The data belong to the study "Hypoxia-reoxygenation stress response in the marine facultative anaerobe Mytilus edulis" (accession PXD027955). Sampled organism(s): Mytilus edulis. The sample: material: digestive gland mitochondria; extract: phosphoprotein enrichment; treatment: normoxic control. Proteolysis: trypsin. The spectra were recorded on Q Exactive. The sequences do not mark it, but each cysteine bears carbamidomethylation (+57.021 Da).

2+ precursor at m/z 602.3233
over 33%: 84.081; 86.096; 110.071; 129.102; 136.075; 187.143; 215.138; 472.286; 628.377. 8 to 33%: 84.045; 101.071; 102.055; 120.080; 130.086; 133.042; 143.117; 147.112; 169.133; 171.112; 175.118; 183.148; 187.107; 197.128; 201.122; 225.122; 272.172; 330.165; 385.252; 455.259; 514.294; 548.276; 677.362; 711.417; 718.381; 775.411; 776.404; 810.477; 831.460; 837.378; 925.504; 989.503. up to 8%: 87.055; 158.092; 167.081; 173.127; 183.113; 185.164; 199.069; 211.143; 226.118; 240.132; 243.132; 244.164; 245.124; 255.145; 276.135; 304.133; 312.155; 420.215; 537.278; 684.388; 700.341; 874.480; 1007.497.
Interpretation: TLDVM(+15.99)GVPISR
Estimated confidence: 0.99
Modifications: oxidation on M5
Elemental formula: C51H90N14O17S
Share of listed intensity explained: 47%
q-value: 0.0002
Observed mass: 1202.632 Da
Fragment ions:
| m/z | ion |
|---|---|
| 175.118 | y1 |
| 472.286 | y4 |
| 628.377 | y6 |
| 775.411 | y7 |
| 874.480 | y8 |
| 989.503 | y9 |
| 215.138 | b2 |
| 330.165 | b3 |
| 158.092 | y1-NH3 |
| 245.124 | y2-NH3 |
| 455.259 | y4-NH3 |
| 711.417 | y7-CH4SO |
| 810.477 | y8-CH4SO |
| 925.504 | y9-CH4SO |
| 197.128 | b2-H2O |
| 312.155 | b3-H2O |
| 187.143 | a2 |
| 304.133 | int. VM(+15.99)G |
| 86.096 | imm(L/I) |